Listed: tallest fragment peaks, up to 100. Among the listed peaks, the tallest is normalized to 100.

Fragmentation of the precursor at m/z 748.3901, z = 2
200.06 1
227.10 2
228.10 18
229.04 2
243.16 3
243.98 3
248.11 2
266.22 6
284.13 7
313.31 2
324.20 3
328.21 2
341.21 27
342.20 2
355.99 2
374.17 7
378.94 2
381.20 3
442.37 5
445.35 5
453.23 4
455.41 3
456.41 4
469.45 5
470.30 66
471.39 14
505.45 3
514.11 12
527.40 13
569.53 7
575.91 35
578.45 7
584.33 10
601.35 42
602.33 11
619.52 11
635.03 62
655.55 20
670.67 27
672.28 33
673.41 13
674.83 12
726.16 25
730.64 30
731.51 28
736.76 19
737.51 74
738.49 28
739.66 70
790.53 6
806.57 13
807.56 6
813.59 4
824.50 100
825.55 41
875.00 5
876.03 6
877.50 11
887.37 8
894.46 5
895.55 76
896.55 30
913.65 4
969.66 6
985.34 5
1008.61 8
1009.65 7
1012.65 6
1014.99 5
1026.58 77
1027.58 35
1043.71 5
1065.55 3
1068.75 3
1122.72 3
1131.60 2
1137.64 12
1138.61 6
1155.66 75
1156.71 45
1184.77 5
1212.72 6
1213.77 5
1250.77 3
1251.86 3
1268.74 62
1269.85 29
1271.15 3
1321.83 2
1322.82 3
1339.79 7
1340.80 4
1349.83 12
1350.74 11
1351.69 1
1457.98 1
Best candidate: (cam)-VAIEMASPLGWHK
Posterior probability: 0.85
Other candidates: none found
Formula: C68H106N18O18S | Theoretical neutral mass: 1494.7653 Da | Share of listed intensity explained: 77% | Protein: Transketolase (tkt, P66962) | Protein's organism: Staphylococcus aureus | Observed mass: 1494.766 Da | Order not shown by the fragments: P8-L9, G10-W11
Matched peaks: 284.13 [y2], 527.40 [y4], 737.51 [y6], 824.50 [y7], 895.55 [y8], 1026.58 [y9], 514.11 [y9^2], 1155.66 [y10], 578.45 [y10^2], 1268.74 [y11], 635.03 [y11^2], 1339.79 [y12], 670.67 [y12^2], 228.10 [b2], 341.21 [b3], 601.35 [b5], 672.28 [b6], 969.66 [b9], 1212.72 [b11], 1349.83 [b12], 266.22 [y2-H2O], 453.23 [y3-NH3], 806.57 [y7-H2O], 877.50 [y8-H2O], 1137.64 [y10-H2O], 1250.77 [y11-H2O], 324.20 [b3-NH3], 584.33 [b5-NH3], 313.31 [a3], 442.37 [a4], 470.30 [y3 or b4], 1008.61 [b10-H2O or y9-H2O], 739.66 [p-H2O^2], 602.33 [b5+i], 673.41 [b6+i], 738.49 [y6+i], 825.55 [y7+i], 896.55 [y8+i], 1027.58 [y9+i], 1156.71 [y10+i], 1213.77 [b11+i], 1269.85 [y11+i], 1340.80 [y12+i], 1350.74 [b12+i]

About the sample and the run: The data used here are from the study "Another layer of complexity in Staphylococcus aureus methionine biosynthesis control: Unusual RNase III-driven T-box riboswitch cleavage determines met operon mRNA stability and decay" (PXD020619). Organism of origin: Staphylococcus aureus subsp. aureus str. Newman. The sample: strain: Newman; material: cells; medium: chemically defined medium without methionine; treatment: methionine addition after methionine deprivation; dose: 10 mM methionine. The proteins had been digested by trypsin. Fragment m/z values are accurate only to about 0.5.